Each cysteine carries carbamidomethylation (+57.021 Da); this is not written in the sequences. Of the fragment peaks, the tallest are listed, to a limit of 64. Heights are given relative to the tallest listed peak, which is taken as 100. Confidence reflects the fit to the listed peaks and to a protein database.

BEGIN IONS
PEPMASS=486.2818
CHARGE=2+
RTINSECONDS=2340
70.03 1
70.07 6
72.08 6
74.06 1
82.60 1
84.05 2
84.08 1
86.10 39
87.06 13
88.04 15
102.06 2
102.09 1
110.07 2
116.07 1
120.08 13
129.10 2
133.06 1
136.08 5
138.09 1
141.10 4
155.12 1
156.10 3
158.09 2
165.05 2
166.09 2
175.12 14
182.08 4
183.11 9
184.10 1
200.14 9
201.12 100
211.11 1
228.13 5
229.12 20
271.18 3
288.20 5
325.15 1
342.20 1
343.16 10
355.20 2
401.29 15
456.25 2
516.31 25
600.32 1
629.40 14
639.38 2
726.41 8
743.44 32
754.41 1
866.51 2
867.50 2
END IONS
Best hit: DLNIIDIR
Reliability: 90%
Elemental formula: C42H74N12O14; Theoretical neutral mass: 970.5447 Da; Precursor mass error: +4.4 ppm; Matched intensity: 76%; Cleavages seen: 5 of 7; From protein: Ribosomal silencing factor RsfS (rsfS, A3DEU1); Location: 21-28; Measured neutral mass: 970.549 Da
Annotated peaks:
86.10 imm(L/I)
87.06 imm(N)
88.04 a1
158.09 y1-17
175.12 y1
200.14 internal-LN-28
201.12 a2
211.11 b2-18
228.13 internal-LN
229.12 b2
271.18 y2-17
288.20 y2
325.15 b3-18
342.20 internal-IID
343.16 b3
456.25 b4
516.31 y4
629.40 y5
726.41 y6-17
743.44 y6

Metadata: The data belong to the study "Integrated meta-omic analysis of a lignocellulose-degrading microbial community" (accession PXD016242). Recorded for this sample: organism: SEM1b microbial consortium (Ruminiclostridium thermocellum, Coprothermobacter proteolyticus, Methanothermobacter thermautotrophicus and others); material: cells from culture; medium: spruce cellulose medium; time: 38 h. Peptides were produced with trypsin as the protease. Instrument: Q Exactive (fragmentation by HCD).